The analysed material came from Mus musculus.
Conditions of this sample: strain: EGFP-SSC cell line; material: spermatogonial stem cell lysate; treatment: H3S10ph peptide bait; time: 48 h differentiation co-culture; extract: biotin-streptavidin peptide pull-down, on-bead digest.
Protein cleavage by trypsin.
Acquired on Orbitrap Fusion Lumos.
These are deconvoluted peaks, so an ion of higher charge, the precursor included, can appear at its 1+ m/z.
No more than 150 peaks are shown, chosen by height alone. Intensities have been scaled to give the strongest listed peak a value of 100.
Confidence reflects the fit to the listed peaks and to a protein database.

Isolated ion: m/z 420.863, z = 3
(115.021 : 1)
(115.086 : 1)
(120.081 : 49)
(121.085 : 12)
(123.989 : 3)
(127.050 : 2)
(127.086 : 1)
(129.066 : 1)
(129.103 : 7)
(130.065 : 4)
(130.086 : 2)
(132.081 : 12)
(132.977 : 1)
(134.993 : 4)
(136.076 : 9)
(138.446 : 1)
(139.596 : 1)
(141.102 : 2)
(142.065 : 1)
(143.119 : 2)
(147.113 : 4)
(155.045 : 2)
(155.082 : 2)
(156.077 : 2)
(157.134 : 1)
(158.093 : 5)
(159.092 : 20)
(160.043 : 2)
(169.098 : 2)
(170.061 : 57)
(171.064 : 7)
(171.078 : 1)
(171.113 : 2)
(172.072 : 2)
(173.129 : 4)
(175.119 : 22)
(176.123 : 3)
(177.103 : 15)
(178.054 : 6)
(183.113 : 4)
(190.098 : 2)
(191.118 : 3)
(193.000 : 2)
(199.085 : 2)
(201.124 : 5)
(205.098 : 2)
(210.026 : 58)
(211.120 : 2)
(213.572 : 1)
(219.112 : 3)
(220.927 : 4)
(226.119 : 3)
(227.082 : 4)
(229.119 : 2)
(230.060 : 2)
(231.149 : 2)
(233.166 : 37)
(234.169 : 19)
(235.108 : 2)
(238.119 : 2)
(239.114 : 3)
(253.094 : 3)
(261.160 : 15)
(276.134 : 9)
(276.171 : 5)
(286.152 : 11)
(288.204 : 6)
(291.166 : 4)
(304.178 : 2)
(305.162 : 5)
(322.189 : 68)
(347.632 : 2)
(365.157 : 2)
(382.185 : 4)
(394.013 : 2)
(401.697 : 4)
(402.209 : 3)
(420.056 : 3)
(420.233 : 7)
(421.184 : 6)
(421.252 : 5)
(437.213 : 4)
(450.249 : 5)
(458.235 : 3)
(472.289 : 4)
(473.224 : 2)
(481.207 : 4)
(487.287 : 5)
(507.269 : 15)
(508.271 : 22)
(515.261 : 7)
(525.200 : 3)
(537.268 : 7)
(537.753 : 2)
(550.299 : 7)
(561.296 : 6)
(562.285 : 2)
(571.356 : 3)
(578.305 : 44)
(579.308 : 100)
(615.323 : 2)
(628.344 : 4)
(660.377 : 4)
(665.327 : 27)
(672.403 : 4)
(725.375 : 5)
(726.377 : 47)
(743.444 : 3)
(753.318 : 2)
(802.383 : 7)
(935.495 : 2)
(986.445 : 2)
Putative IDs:
* WGNTHDLDFR | 99%
Molecular formula: C56H77N17O17; Monoisotopic mass: 1259.5683 Da; Matched intensity: 26%; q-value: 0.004; Taxon: Mus musculus; Observed mass: 1259.567 Da; Stretches of unproven order: G2-T4
Fragment assignments: 322.189 y2, 120.081 F immonium, 665.327 y5, 175.119 y1, 159.092 W immonium, 121.085 F immonium isotope, 550.299 y4, 802.383 y6, 305.162 y2-NH3, 158.093 y1-NH3, 401.697 y6^2, 481.207 internal HDLD, 437.213 y3, 176.123 y1 isotope, 219.112 y3^2, 304.178 y2-H2O, 537.753 y9^2, 347.632 b6-NH3^2